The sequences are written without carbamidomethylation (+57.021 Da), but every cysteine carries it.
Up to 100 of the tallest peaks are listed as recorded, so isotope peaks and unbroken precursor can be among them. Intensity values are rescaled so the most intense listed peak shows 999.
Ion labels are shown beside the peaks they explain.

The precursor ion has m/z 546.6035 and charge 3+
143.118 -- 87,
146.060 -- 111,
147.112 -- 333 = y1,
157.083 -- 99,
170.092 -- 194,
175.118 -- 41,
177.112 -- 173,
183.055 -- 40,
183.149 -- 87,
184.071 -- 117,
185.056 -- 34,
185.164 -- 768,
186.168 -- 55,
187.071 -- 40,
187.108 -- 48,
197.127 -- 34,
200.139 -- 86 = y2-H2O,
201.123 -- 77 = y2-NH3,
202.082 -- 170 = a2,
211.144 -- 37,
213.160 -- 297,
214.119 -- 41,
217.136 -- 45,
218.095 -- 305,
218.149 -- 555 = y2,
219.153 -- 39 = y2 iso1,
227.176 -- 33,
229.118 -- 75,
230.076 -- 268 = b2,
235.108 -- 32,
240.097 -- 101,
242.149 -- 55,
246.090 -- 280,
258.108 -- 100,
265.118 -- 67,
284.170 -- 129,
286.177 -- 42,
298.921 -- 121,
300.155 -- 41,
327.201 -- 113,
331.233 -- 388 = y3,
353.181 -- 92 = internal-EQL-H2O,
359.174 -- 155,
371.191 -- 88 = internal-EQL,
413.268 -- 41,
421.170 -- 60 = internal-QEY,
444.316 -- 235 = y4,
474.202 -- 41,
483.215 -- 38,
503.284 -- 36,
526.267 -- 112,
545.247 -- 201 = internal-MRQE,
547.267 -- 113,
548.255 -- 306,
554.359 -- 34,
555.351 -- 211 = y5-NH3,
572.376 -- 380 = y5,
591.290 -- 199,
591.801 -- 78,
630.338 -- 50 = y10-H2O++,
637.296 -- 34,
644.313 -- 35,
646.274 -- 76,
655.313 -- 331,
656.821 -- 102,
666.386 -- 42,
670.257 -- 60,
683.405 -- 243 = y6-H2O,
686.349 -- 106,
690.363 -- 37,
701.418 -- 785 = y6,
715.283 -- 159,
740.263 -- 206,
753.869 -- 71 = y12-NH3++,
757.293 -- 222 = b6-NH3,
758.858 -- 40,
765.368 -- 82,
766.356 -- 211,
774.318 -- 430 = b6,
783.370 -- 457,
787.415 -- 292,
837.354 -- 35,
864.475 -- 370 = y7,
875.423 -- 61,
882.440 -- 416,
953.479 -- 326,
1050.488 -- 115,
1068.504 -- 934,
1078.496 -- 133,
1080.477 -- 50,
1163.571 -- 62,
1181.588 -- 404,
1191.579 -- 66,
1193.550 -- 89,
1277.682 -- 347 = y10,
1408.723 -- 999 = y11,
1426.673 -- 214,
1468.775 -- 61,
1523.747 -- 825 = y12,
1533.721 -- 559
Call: NDMRQEYEQLIAK
Estimated probability: 99%
Modifications: none | Chemical formula: C69H112N20O24S | Calculated monoisotopic mass: 1636.7879 Da | From protein: Keratin, type I cytoskeletal 9 (KRT9, P35527) | Residues: 324-336 | Species: Homo sapiens | Measured neutral mass: 1636.789 Da | Peptide ends: one end was not made by the enzyme | Stretches of unproven order: R4-E6

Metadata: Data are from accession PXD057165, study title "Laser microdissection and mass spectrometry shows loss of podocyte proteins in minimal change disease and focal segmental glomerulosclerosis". Organism of origin: Homo sapiens. Experimental condition: material: kidney glomeruli (laser-microdissected, FFPE biopsy); clinical group: control (time zero kidney transplant). The peptides result from digestion with trypsin. Data were collected on Q Exactive.